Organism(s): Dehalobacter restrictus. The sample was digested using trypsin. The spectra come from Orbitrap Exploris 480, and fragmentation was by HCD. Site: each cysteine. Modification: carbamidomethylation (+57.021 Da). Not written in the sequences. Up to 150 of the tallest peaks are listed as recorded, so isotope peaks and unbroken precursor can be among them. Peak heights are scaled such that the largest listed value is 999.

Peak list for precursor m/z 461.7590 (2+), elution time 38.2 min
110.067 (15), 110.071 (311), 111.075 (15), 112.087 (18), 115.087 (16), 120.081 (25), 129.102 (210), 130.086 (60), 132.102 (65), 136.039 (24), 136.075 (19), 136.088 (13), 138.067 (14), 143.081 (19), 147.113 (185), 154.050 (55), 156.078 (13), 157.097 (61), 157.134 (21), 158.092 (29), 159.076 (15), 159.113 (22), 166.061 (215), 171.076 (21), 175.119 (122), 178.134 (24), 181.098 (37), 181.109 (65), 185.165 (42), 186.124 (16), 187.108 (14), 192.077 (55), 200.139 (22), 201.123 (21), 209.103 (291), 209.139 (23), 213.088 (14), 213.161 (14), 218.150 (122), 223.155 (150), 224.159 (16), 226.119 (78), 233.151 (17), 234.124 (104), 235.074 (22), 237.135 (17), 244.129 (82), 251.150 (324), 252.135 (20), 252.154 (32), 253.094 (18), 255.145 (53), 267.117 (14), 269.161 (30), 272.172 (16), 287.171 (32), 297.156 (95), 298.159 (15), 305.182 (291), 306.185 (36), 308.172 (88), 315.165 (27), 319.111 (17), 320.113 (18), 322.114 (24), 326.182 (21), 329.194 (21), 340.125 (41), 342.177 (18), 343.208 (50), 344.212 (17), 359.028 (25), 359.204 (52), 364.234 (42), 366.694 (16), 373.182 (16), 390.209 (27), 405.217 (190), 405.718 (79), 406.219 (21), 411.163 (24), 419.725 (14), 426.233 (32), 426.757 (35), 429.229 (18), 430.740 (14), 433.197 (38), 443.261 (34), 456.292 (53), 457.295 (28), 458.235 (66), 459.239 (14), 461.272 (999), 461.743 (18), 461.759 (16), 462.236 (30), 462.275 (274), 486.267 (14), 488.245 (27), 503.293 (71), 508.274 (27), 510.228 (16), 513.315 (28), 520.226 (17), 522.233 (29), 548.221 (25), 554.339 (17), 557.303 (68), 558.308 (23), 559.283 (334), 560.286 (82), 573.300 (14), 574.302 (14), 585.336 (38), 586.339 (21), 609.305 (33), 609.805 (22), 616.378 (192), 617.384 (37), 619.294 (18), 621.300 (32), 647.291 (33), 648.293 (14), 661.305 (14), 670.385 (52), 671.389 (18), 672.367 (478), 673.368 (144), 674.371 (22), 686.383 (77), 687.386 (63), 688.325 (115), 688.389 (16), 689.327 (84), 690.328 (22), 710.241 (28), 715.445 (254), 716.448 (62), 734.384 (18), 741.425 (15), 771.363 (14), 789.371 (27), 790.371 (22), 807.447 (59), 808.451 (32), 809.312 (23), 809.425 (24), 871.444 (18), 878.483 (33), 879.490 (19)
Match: IHIAESPR
Probability: 0.99
Modifications: none | Bond coverage: 7 of 7 | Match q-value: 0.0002 | Protein's organism: Dehalobacter restrictus | Specificity: one end was not made by the enzyme
Fragment assignments: 175.119 [y(1)+]; 272.172 [y(2)+]; 359.204 [y(3)+]; 488.245 [y(4)+]; 559.283 [y(5)+]; 672.367 [y(6)+]; 809.425 [y(7)+]; 405.217 [y(7)++]; 251.150 [b(2)+]; 364.234 [b(3)+]; 158.092 [y(1)-NH3+]; 255.145 [y(2)-NH3+]; 342.177 [y(3)-NH3+]; 223.155 [a(2)+]; 461.759 [precursor++]; 110.071 [immonium H]; 112.087 [immonium R-NH3]; 111.075 [immonium H iso1]; 224.159 [a(2)+ iso1]; 252.154 [b(2)+ iso1]; 405.718 [y(7)++ iso1]; 406.219 [y(7)++ iso2]; 560.286 [y(5)+ iso1]; 673.368 [y(6)+ iso1]; 674.371 [y(6)+ iso2]